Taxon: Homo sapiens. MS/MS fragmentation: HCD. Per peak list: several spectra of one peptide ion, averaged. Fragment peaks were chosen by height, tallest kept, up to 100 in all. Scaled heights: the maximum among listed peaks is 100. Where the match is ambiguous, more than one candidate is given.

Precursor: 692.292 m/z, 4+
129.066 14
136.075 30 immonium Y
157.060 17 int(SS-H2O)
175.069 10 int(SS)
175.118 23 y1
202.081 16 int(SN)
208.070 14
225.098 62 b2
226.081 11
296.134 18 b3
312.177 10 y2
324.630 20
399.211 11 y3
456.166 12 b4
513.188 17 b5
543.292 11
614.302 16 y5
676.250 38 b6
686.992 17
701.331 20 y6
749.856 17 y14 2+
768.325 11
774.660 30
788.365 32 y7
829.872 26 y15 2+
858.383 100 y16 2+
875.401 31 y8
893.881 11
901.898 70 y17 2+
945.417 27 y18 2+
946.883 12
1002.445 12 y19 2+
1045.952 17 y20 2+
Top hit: SHAC[+57.0215]GYSNSSGC[+57.0215]GRPQNASSSSQSHR, 0.99
Modified residues: carbamidomethylation on C4 and carbamidomethylation on C12; Formula: C105H164N42O43S2; Bond coverage: 18 of 25